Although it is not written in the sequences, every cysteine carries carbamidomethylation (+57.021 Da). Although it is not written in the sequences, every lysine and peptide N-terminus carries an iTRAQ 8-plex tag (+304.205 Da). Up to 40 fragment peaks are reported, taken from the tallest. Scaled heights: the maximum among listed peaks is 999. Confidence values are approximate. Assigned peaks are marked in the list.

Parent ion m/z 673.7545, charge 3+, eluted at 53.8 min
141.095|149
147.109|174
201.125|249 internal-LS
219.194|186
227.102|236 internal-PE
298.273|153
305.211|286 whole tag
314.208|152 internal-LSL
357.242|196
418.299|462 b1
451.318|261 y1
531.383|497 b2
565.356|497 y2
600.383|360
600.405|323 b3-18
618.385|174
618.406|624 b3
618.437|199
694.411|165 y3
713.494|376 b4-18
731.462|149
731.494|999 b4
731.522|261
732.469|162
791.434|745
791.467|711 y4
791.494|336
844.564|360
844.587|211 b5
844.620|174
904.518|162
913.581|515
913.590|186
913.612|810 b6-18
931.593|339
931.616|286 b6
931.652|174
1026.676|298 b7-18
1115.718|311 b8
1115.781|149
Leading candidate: LLSLISIALPENK
Probability correct: 0.99
PTMs: only the fixed ones; Calculated monoisotopic mass: 2018.2601 Da; Error: -9.1 ppm; Bonds covered: 11 of 12; Protein: HECT-type E3 ubiquitin transferase (HUWE1, A0ABI7WBH8); Residues: 3501-3513; Protein's organism: Felis catus; Precursor neutral mass: 2018.242 Da; Stretches of unproven order: I7-A8

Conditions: The origin of the sample is Felis catus. Conditions of this sample: time: 7 days post-infection. The protease here was trypsin. Run on TripleTOF 5600.